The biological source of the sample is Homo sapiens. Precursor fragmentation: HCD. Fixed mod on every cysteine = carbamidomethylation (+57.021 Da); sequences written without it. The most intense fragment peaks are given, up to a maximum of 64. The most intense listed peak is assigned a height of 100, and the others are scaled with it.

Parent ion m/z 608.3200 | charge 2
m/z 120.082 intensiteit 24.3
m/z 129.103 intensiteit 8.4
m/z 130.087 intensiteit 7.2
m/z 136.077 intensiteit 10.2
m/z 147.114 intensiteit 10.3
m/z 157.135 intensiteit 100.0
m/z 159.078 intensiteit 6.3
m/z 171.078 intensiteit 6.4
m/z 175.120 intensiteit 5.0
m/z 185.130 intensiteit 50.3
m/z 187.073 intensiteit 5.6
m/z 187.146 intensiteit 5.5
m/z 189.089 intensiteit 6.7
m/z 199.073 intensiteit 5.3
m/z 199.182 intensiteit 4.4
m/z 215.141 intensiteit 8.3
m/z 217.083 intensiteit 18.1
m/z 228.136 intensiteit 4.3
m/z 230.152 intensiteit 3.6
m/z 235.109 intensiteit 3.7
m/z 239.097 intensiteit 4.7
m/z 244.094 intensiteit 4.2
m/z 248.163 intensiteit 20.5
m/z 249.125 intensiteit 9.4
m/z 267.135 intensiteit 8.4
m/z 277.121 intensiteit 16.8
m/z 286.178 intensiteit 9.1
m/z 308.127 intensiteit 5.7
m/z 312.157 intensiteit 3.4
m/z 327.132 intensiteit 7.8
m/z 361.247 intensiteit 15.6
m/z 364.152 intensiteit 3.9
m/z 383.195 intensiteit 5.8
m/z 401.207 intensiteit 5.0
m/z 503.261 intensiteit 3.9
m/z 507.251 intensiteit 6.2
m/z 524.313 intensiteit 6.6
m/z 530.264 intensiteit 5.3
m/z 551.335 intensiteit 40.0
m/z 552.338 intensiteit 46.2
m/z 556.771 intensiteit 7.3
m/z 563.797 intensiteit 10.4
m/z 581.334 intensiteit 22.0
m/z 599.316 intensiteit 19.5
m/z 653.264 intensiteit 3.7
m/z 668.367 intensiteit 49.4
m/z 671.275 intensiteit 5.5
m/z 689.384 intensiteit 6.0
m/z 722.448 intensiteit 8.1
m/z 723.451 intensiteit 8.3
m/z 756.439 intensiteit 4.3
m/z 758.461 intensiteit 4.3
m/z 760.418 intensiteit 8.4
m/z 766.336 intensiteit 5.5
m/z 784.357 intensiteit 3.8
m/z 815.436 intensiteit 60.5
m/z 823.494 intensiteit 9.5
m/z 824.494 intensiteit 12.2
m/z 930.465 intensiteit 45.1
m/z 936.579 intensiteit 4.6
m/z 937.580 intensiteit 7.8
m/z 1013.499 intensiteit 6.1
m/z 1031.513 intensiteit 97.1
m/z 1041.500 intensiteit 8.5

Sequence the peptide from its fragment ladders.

The precursor m/z of 608.3200 at charge 2+ translates to a neutral mass of 1214.625 Da.

We read the y series from the C-terminus, starting from water plus a proton (19.018):
y1 147.114: +128.096 = K
y2 248.163: +101.049 = T
y3 361.247: +113.084 = L/I
y4 524.313: +163.066 = Y
y5 581.334: +57.021 = G
y6 668.367: +87.033 = S
y7 815.436: +147.069 = F
y8 930.465: +115.029 = D
y9 1031.513: +101.048 = T
Step from the final y ion to the whole peptide (MH+): 184.12 = a gap that fits A + L/I (order open)

Beginning at a proton (1.007), read the b ions from the N-terminus:
b2 185.130: +184.123 = a gap that fits A + L/I (order open)
b3 286.178: +101.048 = T
b4 401.207: +115.029 = D

Partial sequence: [gap 184.123]TDFSGYLTK. Mass does not tell L from I, so L stands for either.

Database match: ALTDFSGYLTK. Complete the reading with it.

184.123 = AL (calculated 184.121)
Whole peptide: calculated 1214.618 Da, measured 1214.625.

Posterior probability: 0.99
Explained peaks:
ion	m/z
a2	157.135
y9	1031.513
y7	815.436
b2	185.130
y6	668.367
y8	930.465
immonium F	120.082
y5	581.334
y2	248.163
prec-H2O(2+)	599.316
internal-TD	217.083
y3	361.247
y10-H2O(2+)	563.797
y1	147.114
immonium Y	136.077
b3	286.178
y1-H2O	129.103
internal-LT	215.141
y1-NH3	130.087
internal-TD-CO	189.089
y4	524.313
y9-H2O(2+)	507.251
y9-H2O	1013.499
b4-H2O	383.195
internal-SGY	308.127
internal-LT-CO	187.146
internal-TD-H2O	199.073
b5-H2O	530.264
b4	401.207
internal-TDF	364.152
internal-FS	235.109
y2-H2O	230.152